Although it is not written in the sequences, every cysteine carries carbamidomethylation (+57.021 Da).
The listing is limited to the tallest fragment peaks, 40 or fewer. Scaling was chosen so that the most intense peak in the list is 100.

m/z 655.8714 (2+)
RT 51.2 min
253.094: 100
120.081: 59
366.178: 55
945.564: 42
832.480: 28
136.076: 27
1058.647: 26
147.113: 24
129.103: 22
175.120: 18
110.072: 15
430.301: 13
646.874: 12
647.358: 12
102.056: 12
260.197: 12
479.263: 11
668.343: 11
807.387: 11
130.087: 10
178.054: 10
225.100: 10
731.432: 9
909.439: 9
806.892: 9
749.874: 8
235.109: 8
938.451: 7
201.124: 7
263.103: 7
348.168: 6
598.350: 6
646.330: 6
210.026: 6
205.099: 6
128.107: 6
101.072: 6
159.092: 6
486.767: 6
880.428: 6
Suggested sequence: DHILTSVDGILK [99%]
Elemental formula: C58H99N15O19
Error: +3.1 ppm
Bonds covered: 8 of 11
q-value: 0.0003
Protein match: Aldo/keto reductase family oxidoreductase (KB449_33520, A0ABT6TSR2)
Position in protein: 93-104
Stretches of unproven order: D1-H2, S6-D8
Fragment matches:
253.094,b2
366.178,b3
945.564,y9
832.480,y8
1058.647,y10
147.113,y1
129.103,y1-H2O
110.072,imm(H)
430.301,y4
647.358,precursor-NH3 2+
260.197,y2
479.263,b4
130.087,y1-NH3
225.100,a2
731.432,y7
938.451,b9
348.168,b3-H2O

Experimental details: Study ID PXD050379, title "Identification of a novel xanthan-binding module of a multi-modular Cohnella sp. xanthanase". Material from Cohnella sp. was analysed. Sample conditions: strain: 56 VKM B-36720; genome: JAZDQE000000000; material: culture supernatant (secretome); extract: in-gel tryptic digest. Protease used: trypsin. The measurements used Q Exactive HF as the mass spectrometer and HCD for fragmentation.